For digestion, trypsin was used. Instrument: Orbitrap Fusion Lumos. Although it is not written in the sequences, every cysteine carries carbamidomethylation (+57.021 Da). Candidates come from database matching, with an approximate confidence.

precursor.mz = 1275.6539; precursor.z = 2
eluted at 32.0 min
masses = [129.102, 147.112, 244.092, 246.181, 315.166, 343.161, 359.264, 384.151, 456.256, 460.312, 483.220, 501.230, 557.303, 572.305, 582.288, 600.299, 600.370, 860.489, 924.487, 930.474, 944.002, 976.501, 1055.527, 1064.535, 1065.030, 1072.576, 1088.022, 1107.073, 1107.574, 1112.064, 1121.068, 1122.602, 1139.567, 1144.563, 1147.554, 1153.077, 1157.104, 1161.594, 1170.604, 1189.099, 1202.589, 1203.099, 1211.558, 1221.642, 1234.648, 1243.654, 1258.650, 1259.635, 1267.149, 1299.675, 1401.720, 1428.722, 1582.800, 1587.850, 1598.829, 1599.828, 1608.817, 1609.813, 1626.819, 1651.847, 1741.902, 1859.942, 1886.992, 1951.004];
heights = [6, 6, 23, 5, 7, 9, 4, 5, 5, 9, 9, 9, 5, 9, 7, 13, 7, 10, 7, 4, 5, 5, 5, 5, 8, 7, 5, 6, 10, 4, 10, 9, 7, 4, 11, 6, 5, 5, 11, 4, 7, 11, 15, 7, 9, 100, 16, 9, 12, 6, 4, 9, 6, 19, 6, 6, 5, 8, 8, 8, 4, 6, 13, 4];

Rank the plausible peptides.
GGEVTGVGGGKPFREPTPYGM(ox)TLVK [secure]

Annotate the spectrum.
147.112 y1 | 246.181 y2 | 359.264 y3 | 460.312 y4 | 924.487 y8 | 1651.847 y14 | 1951.004 y18 | 244.092 b3 | 343.161 b4 | 501.230 b6 | 600.299 b7 | 1299.675 b14 | 1428.722 b15 | 1626.819 b17 | 1153.077 b23^2 | 1202.589 b24^2 | 129.102 y1-18 | 600.370 y6-64 | 860.489 y8-64 | 1587.850 y14-64 | 483.220 b6-18 | 582.288 b7-18 | 1608.817 b17-18 | 1609.813 b17-17 | 1088.022 b22-17^2 | 1144.563 b23-17^2 | 315.166 a4 | 572.305 a7 | 1598.829 a17 | 1243.654 parent-64^2 | 1267.149 parent-17^2 | 1203.099 b24^2+i | 1599.828 a17+i

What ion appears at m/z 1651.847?
m/z 1651.847 represents y14, namely the last 14 residues (PFREPTPYGMTLVK), charge 1+.

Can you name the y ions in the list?
y1, y2, y3, y4, y8, y14 and y18.

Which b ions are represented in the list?
b3, b4, b6, b7, b14, b15, b17, b23 and b24.

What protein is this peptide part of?
GldJ (porK, A0A0H5BME7), residues 35 to 59; the same sequence is also encoded elsewhere (other genes: 3).